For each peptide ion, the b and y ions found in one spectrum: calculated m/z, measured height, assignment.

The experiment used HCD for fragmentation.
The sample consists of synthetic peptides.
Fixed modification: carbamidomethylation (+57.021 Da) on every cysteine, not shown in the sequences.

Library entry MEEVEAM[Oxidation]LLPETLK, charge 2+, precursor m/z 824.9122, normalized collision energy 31
- m/z: 147.113 Int.: 5 = y(1)
- m/z: 260.197 Int.: 4 = y(2)
- m/z: 261.090 Int.: 26 = b(2)
- m/z: 361.245 Int.: 9 = y(3)
- m/z: 390.133 Int.: 36 = b(3)
- m/z: 489.201 Int.: 6 = b(4)
- m/z: 490.287 Int.: 2 = y(4)
- m/z: 587.340 Int.: 100 = y(5)
- m/z: 618.244 Int.: 2 = b(5)
- m/z: 689.281 Int.: 3 = b(6)
- m/z: 700.424 Int.: 23 = y(6)
- m/z: 813.508 Int.: 19 = y(7)
- m/z: 836.316 Int.: 5 = b(7)
- m/z: 949.401 Int.: 6 = b(8)
- m/z: 960.543 Int.: 10 = y(8)
- m/z: 1031.581 Int.: 18 = y(9)
- m/z: 1062.485 Int.: 3 = b(9)
- m/z: 1160.623 Int.: 18 = y(10)
- m/z: 1259.692 Int.: 6 = y(11)
- m/z: 1388.734 Int.: 4 = y(12)
- m/z: 1517.777 Int.: 1 = y(13)

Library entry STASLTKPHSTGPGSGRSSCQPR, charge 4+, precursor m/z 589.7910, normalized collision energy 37
- m/z: 189.087 Int.: 13 = b(2)
- m/z: 260.124 Int.: 2 = b(3)
- m/z: 347.156 Int.: 2 = b(4)
- m/z: 524.243 Int.: 8 = y(15)^3+
- m/z: 546.254 Int.: 2 = y(10)^2+
- m/z: 556.594 Int.: 14 = y(16)^3+
- m/z: 594.781 Int.: 4 = y(11)^2+
- m/z: 599.292 Int.: 4 = y(17)^3+
- m/z: 599.634 Int.: 5 = b(19)^3+
- m/z: 623.291 Int.: 13 = y(12)^2+
- m/z: 632.975 Int.: 5 = y(18)^3+
- m/z: 670.669 Int.: 4 = y(19)^3+
- m/z: 673.815 Int.: 10 = y(13)^2+
- m/z: 699.680 Int.: 17 = y(20)^3+
- m/z: 717.331 Int.: 30 = y(14)^2+
- m/z: 723.359 Int.: 12 = y(21)^3+
- m/z: 734.325 Int.: 3 = y(6)
- m/z: 785.861 Int.: 9 = y(15)^2+
- m/z: 834.387 Int.: 100 = y(16)^2+
- m/z: 898.434 Int.: 5 = y(17)^2+
- m/z: 898.948 Int.: 5 = b(19)^2+
- m/z: 948.958 Int.: 6 = y(18)^2+

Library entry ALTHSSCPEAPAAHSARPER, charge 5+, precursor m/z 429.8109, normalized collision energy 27
- m/z: 175.119 Int.: 4 = y(1)
- m/z: 185.128 Int.: 6 = b(2)
- m/z: 284.819 Int.: 2 = y(7)^3+
- m/z: 299.153 Int.: 2 = b(6)^2+
- m/z: 358.196 Int.: 5 = y(6)^2+
- m/z: 364.528 Int.: 44 = y(10)^3+
- m/z: 379.169 Int.: 2 = b(7)^2+
- m/z: 388.207 Int.: 8 = y(11)^3+
- m/z: 401.214 Int.: 2 = y(3)
- m/z: 423.235 Int.: 2 = b(4)
- m/z: 426.725 Int.: 6 = y(7)^2+
- m/z: 462.244 Int.: 10 = y(8)^2+
- m/z: 463.573 Int.: 41 = y(13)^3+
- m/z: 497.762 Int.: 18 = y(9)^2+
- m/z: 510.267 Int.: 2 = b(5)
- m/z: 546.289 Int.: 100 = y(10)^2+
- m/z: 581.807 Int.: 45 = y(11)^2+
- m/z: 597.299 Int.: 6 = b(6)
- m/z: 646.329 Int.: 23 = y(12)^2+
- m/z: 694.855 Int.: 4 = y(13)^2+
- m/z: 757.330 Int.: 5 = b(7)

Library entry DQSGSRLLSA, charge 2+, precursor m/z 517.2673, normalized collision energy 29
- m/z: 177.087 Int.: 34 = y(2)
- m/z: 244.093 Int.: 44 = b(2)
- m/z: 290.171 Int.: 2 = y(3)
- m/z: 316.143 Int.: 3 = b(6)^2+
- m/z: 331.125 Int.: 6 = b(3)
- m/z: 372.685 Int.: 4 = b(7)^2+
- m/z: 388.146 Int.: 1 = b(4)
- m/z: 429.227 Int.: 2 = b(8)^2+
- m/z: 459.754 Int.: 1 = y(9)^2+
- m/z: 472.743 Int.: 2 = b(9)^2+
- m/z: 559.356 Int.: 2 = y(5)
- m/z: 631.279 Int.: 4 = b(6)
- m/z: 646.388 Int.: 6 = y(6)
- m/z: 703.410 Int.: 29 = y(7)
- m/z: 744.363 Int.: 10 = b(7)
- m/z: 790.442 Int.: 100 = y(8)
- m/z: 857.448 Int.: 23 = b(8)
- m/z: 944.480 Int.: 2 = b(9)

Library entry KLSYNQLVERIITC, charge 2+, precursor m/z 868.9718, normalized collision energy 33
- m/z: 179.048 Int.: 68 = y(1)
- m/z: 242.186 Int.: 49 = b(2)
- m/z: 280.096 Int.: 100 = y(2)
- m/z: 329.218 Int.: 25 = b(3)
- m/z: 393.180 Int.: 10 = y(3)
- m/z: 492.282 Int.: 16 = b(4)
- m/z: 506.264 Int.: 3 = y(4)
- m/z: 538.293 Int.: 2 = b(9)^2+
- m/z: 606.325 Int.: 14 = b(5)
- m/z: 616.343 Int.: 65 = b(10)^2+
- m/z: 662.365 Int.: 40 = y(5)
- m/z: 672.885 Int.: 60 = b(11)^2+
- m/z: 729.427 Int.: 59 = b(12)^2+
- m/z: 734.383 Int.: 13 = b(6)
- m/z: 779.951 Int.: 32 = b(13)^2+
- m/z: 791.408 Int.: 48 = y(6)
- m/z: 847.467 Int.: 13 = b(7)
- m/z: 890.476 Int.: 68 = y(7)
- m/z: 946.536 Int.: 9 = b(8)
- m/z: 1003.560 Int.: 53 = y(8)
- m/z: 1075.578 Int.: 7 = b(9)
- m/z: 1131.619 Int.: 31 = y(9)
- m/z: 1231.679 Int.: 5 = b(10)
- m/z: 1245.662 Int.: 42 = y(10)
- m/z: 1344.763 Int.: 4 = b(11)
- m/z: 1408.725 Int.: 16 = y(11)
- m/z: 1457.848 Int.: 4 = b(12)
- m/z: 1495.757 Int.: 29 = y(12)
- m/z: 1608.841 Int.: 3 = y(13)

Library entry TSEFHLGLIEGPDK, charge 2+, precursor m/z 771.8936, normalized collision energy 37
- m/z: 147.113 Int.: 25 = y(1)
- m/z: 189.087 Int.: 14 = b(2)
- m/z: 262.140 Int.: 13 = y(2)
- m/z: 318.130 Int.: 15 = b(3)
- m/z: 359.193 Int.: 44 = y(3)
- m/z: 416.214 Int.: 100 = y(4)
- m/z: 443.227 Int.: 4 = b(8)^2+
- m/z: 465.198 Int.: 5 = b(4)
- m/z: 539.798 Int.: 15 = y(10)^2+
- m/z: 545.257 Int.: 38 = y(5)
- m/z: 602.257 Int.: 32 = b(5)
- m/z: 613.332 Int.: 2 = y(11)^2+
- m/z: 658.341 Int.: 21 = y(6)
- m/z: 715.341 Int.: 21 = b(6)
- m/z: 721.370 Int.: 3 = y(13)^2+
- m/z: 771.425 Int.: 22 = y(7)
- m/z: 772.362 Int.: 24 = b(7)
- m/z: 828.446 Int.: 67 = y(8)
- m/z: 885.446 Int.: 17 = b(8)
- m/z: 941.530 Int.: 45 = y(9)
- m/z: 998.531 Int.: 6 = b(9)
- m/z: 1078.589 Int.: 20 = y(10)
- m/z: 1127.573 Int.: 5 = b(10)
- m/z: 1184.595 Int.: 2 = b(11)
- m/z: 1225.658 Int.: 4 = y(11)
- m/z: 1354.700 Int.: 2 = y(12)

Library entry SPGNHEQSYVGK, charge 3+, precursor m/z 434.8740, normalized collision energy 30
- m/z: 147.113 Int.: 53 = y(1)
- m/z: 185.092 Int.: 22 = b(2)
- m/z: 204.134 Int.: 76 = y(2)
- m/z: 303.203 Int.: 34 = y(3)
- m/z: 375.662 Int.: 17 = b(7)^2+
- m/z: 466.266 Int.: 12 = y(4)
- m/z: 474.233 Int.: 24 = y(8)^2+
- m/z: 493.215 Int.: 8 = b(5)
- m/z: 553.298 Int.: 31 = y(5)
- m/z: 559.765 Int.: 100 = y(10)^2+
- m/z: 608.291 Int.: 75 = y(11)^2+
- m/z: 681.357 Int.: 23 = y(6)
- m/z: 750.317 Int.: 10 = b(7)
- m/z: 810.399 Int.: 19 = y(7)
- m/z: 947.458 Int.: 8 = y(8)

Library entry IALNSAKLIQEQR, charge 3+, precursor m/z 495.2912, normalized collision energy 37
- m/z: 175.119 Int.: 24 = y(1)
- m/z: 185.128 Int.: 86 = b(2)
- m/z: 280.643 Int.: 1 = y(4)^2+
- m/z: 298.213 Int.: 2 = b(3)
- m/z: 303.178 Int.: 65 = y(2)
- m/z: 337.185 Int.: 1 = y(5)^2+
- m/z: 393.727 Int.: 1 = y(6)^2+
- m/z: 432.220 Int.: 23 = y(3)
- m/z: 457.775 Int.: 23 = y(7)^2+
- m/z: 493.293 Int.: 10 = y(8)^2+
- m/z: 499.287 Int.: 1 = b(5)
- m/z: 536.809 Int.: 19 = y(9)^2+
- m/z: 560.279 Int.: 68 = y(4)
- m/z: 570.325 Int.: 1 = b(6)
- m/z: 593.831 Int.: 31 = y(10)^2+
- m/z: 650.373 Int.: 18 = y(11)^2+
- m/z: 673.363 Int.: 92 = y(5)
- m/z: 685.891 Int.: 21 = y(12)^2+
- m/z: 698.420 Int.: 5 = b(7)
- m/z: 786.447 Int.: 100 = y(6)
- m/z: 811.504 Int.: 4 = b(8)
- m/z: 914.542 Int.: 42 = y(7)
- m/z: 985.579 Int.: 20 = y(8)
- m/z: 1072.611 Int.: 19 = y(9)
- m/z: 1186.654 Int.: 10 = y(10)

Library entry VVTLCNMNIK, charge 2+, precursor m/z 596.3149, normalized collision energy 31
- m/z: 147.113 Int.: 14 = y(1)
- m/z: 199.144 Int.: 40 = b(2)
- m/z: 260.197 Int.: 6 = y(2)
- m/z: 300.192 Int.: 15 = b(3)
- m/z: 374.240 Int.: 10 = y(3)
- m/z: 390.181 Int.: 3 = y(6)^2+
- m/z: 446.723 Int.: 6 = y(7)^2+
- m/z: 497.246 Int.: 2 = y(8)^2+
- m/z: 505.280 Int.: 6 = y(4)
- m/z: 619.323 Int.: 16 = y(5)
- m/z: 779.354 Int.: 66 = y(6)
- m/z: 892.438 Int.: 30 = y(7)
- m/z: 993.486 Int.: 100 = y(8)
- m/z: 1092.554 Int.: 6 = y(9)

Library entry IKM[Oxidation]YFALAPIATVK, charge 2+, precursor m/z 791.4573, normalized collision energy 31
- m/z: 147.113 Int.: 33 = y(1)
- m/z: 242.186 Int.: 77 = b(2)
- m/z: 246.181 Int.: 12 = y(2)
- m/z: 347.229 Int.: 25 = y(3)
- m/z: 389.222 Int.: 34 = b(3)
- m/z: 418.266 Int.: 24 = y(4)
- m/z: 526.286 Int.: 5 = b(9)^2+
- m/z: 552.285 Int.: 10 = b(4)
- m/z: 628.403 Int.: 100 = y(6)
- m/z: 670.868 Int.: 6 = y(12)^2+
- m/z: 699.440 Int.: 73 = y(7)
- m/z: 734.915 Int.: 55 = y(13)^2+
- m/z: 770.391 Int.: 20 = b(6)
- m/z: 812.524 Int.: 55 = y(8)
- m/z: 883.561 Int.: 90 = y(9)
- m/z: 954.512 Int.: 21 = b(8)
- m/z: 1030.630 Int.: 87 = y(10)
- m/z: 1193.693 Int.: 79 = y(11)
- m/z: 1340.728 Int.: 45 = y(12)

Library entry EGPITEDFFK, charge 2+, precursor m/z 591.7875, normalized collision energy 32
- m/z: 147.113 Int.: 10 = y(1)
- m/z: 187.071 Int.: 3 = b(2)
- m/z: 284.124 Int.: 3 = b(3)
- m/z: 294.181 Int.: 22 = y(2)
- m/z: 393.687 Int.: 1 = y(6)^2+
- m/z: 397.208 Int.: 1 = b(4)
- m/z: 441.250 Int.: 15 = y(3)
- m/z: 498.256 Int.: 1 = b(5)
- m/z: 498.755 Int.: 21 = y(8)^2+
- m/z: 527.266 Int.: 1 = y(9)^2+
- m/z: 556.277 Int.: 16 = y(4)
- m/z: 685.319 Int.: 26 = y(5)
- m/z: 742.325 Int.: 2 = b(7)
- m/z: 786.367 Int.: 100 = y(6)
- m/z: 899.451 Int.: 18 = y(7)
- m/z: 996.504 Int.: 5 = y(8)
- m/z: 1053.525 Int.: 2 = y(9)

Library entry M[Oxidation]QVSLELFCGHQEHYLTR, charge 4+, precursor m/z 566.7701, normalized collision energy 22
- m/z: 276.101 Int.: 25 = b(2)
- m/z: 375.170 Int.: 15 = b(3)
- m/z: 434.200 Int.: 20 = y(10)^3+
- m/z: 483.223 Int.: 31 = y(11)^3+
- m/z: 520.917 Int.: 29 = y(12)^3+
- m/z: 542.270 Int.: 5 = y(8)^2+
- m/z: 563.932 Int.: 23 = y(13)^3+
- m/z: 570.781 Int.: 32 = y(9)^2+
- m/z: 571.589 Int.: 12 = b(14)^3+
- m/z: 601.626 Int.: 19 = y(14)^3+
- m/z: 630.637 Int.: 93 = y(15)^3+
- m/z: 650.796 Int.: 87 = y(10)^2+
- m/z: 663.660 Int.: 100 = y(16)^3+
- m/z: 704.328 Int.: 28 = b(6)
- m/z: 724.330 Int.: 82 = y(11)^2+
- m/z: 780.872 Int.: 33 = y(12)^2+
- m/z: 817.412 Int.: 16 = b(7)
- m/z: 818.416 Int.: 4 = y(6)
- m/z: 845.394 Int.: 22 = y(13)^2+
- m/z: 901.936 Int.: 6 = y(14)^2+
- m/z: 945.452 Int.: 5 = y(15)^2+

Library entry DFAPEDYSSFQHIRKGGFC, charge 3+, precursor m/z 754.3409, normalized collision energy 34
- m/z: 179.048 Int.: 100 = y(1)
- m/z: 263.103 Int.: 36 = b(2)
- m/z: 326.117 Int.: 3 = y(2)
- m/z: 334.140 Int.: 7 = b(3)
- m/z: 568.255 Int.: 5 = y(5)
- m/z: 668.833 Int.: 4 = y(11)^2+
- m/z: 712.349 Int.: 7 = y(12)^2+
- m/z: 724.356 Int.: 13 = y(6)
- m/z: 793.880 Int.: 13 = y(13)^2+
- m/z: 837.440 Int.: 11 = y(7)
- m/z: 851.394 Int.: 21 = y(14)^2+
- m/z: 915.915 Int.: 12 = y(15)^2+
- m/z: 964.441 Int.: 22 = y(16)^2+
- m/z: 974.499 Int.: 11 = y(8)
- m/z: 1102.557 Int.: 4 = y(9)

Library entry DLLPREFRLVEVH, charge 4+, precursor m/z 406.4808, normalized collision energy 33
- m/z: 156.077 Int.: 100 = y(1)
- m/z: 229.118 Int.: 11 = b(2)
- m/z: 255.145 Int.: 16 = y(2)
- m/z: 384.188 Int.: 3 = y(3)
- m/z: 395.556 Int.: 2 = y(9)^3+
- m/z: 427.907 Int.: 72 = y(10)^3+
- m/z: 450.259 Int.: 15 = y(7)^2+
- m/z: 465.602 Int.: 73 = y(11)^3+
- m/z: 483.256 Int.: 2 = y(4)
- m/z: 503.296 Int.: 9 = y(12)^3+
- m/z: 514.288 Int.: 37 = b(8)^2+
- m/z: 514.780 Int.: 21 = y(8)^2+
- m/z: 570.830 Int.: 60 = b(9)^2+
- m/z: 596.340 Int.: 3 = y(5)
- m/z: 620.364 Int.: 19 = b(10)^2+
- m/z: 641.357 Int.: 3 = y(10)^2+